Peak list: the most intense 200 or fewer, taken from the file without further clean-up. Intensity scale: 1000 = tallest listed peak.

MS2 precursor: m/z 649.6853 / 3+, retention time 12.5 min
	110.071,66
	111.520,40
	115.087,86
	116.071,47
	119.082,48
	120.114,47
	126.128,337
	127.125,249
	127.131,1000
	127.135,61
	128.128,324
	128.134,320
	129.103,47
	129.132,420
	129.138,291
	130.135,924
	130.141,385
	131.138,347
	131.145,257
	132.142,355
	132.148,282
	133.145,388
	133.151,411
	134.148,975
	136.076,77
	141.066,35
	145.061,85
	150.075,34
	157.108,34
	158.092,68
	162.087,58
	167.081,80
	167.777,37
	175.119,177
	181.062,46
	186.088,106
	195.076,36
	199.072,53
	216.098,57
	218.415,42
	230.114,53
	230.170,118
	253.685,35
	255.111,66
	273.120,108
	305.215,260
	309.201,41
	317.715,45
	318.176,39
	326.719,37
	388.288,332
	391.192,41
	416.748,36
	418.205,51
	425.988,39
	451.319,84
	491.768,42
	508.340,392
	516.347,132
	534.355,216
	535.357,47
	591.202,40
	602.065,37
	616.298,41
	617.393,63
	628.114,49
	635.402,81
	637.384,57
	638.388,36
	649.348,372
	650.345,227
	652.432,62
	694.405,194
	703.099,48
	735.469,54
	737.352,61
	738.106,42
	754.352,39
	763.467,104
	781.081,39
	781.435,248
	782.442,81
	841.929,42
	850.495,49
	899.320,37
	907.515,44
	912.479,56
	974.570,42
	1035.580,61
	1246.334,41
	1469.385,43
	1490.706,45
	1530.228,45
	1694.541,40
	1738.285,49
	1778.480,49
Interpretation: K[TMTpro]TTQSGQMSGEGK[TMTpro]
Probability: 0.99
Monoisotopic mass: 1946.0388 Da
Precursor error: -2.4 ppm
Cleavages seen: 11 of 12
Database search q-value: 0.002
Protein match: Cleavage and polyadenylation specificity factor subunit 6 (CPSF6, Q16630)
Position in protein: 173-185
Precursor neutral mass: 1946.034 Da
What each peak is: 127.131 = reporter | 134.148 = reporter | 130.135 = reporter | 129.132 = reporter | 133.151 = reporter | 508.340 = y2 | 133.145 = reporter | 130.141 = reporter | 132.142 = reporter | 131.138 = reporter | 126.128 = reporter | 128.128 = reporter | 128.134 = reporter | 129.138 = reporter | 132.148 = reporter | 305.215 = cleaved tag | 131.145 = reporter | 127.125 = reporter | 781.435 = y5 | 534.355 = b2 | 694.405 = y4 | 516.347 = b2-H2O | 273.120 = int(QSG) | 763.467 = b4 | 451.319 = y1 | 635.402 = b3 | 782.442 = y5 iso1 | 255.111 = int(QSG-H2O) | 617.393 = b3-H2O | 1035.580 = b7 | 127.135 = reporter | 637.384 = y3 | 912.479 = y6 | 735.469 = a4 | 850.495 = b5 | 535.357 = b2 iso1 | 907.515 = b6 | 309.201 = b3-H2O 2+ | 638.388 = y3 iso1 | 416.748 = b5-H2O 2+

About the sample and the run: The specimen is from Homo sapiens. Conditions of this sample: strain: LNCaP; material: nuclear lysate. Cleaved with trypsin. The instrument in this experiment was Orbitrap Exploris 480; ions were fragmented by HCD.